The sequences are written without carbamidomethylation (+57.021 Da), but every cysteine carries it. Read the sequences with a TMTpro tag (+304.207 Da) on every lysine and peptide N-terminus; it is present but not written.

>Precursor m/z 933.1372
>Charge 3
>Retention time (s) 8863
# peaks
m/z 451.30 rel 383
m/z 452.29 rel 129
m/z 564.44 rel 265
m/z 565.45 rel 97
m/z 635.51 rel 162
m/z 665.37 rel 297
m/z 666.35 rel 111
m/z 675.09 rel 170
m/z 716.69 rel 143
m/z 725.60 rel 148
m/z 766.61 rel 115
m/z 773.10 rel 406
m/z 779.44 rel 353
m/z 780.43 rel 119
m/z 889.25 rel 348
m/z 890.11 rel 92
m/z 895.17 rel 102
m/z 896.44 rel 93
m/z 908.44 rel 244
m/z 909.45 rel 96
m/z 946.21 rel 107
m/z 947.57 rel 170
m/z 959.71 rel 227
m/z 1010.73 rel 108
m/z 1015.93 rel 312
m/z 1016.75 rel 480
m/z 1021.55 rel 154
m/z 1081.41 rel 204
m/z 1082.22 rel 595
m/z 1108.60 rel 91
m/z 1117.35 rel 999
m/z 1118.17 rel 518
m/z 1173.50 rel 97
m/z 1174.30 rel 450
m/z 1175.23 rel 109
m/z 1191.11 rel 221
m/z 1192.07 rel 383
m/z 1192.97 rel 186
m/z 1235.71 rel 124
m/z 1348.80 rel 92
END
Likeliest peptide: ENQASICQLTLDVLENPDFMR
How sure: 90%
Calculated mass: 2796.3747 Da | Error: +5.4 ppm | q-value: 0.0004 | Source protein: Ankyrin repeat and LEM domain-containing protein 2 (ANKLE2, Q86XL3) | Taxon: Homo sapiens | Measured neutral mass: 2796.390 Da | Order not shown by the fragments: E1-I6, C7-V13, P17-R21
Annotated peaks:
b11-H2O 2+ or y13-H2O 2+	773.10
y6	779.44
b13 2+	889.25
y5	665.37
y7	908.44
y11 2+ or b9 2+	675.09
b6	947.57
y8	1021.55
y12 2+ or b10 2+	725.60
y10 or b8	1235.71
y6 M+1	780.43
y5 M+1	666.35
b18 2+ or y20-H2O 2+	1173.50
y7 M+1	909.45
y11 or b9	1348.80

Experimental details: The sample comes from Homo sapiens. Sample details: strain: HEK293A; material: cells; extract: streptavidin pulldown of biotinylated proteins; multiplexed conditions: Galphaq(Q209L)-TurboID, Galphaq(wild type)-TurboID, TurboID-CaaX control. The digesting enzyme was trypsin. The instrument in this experiment was Orbitrap Fusion; ions were fragmented by CID. The fragment scans are low resolution (about ±0.5 m/z).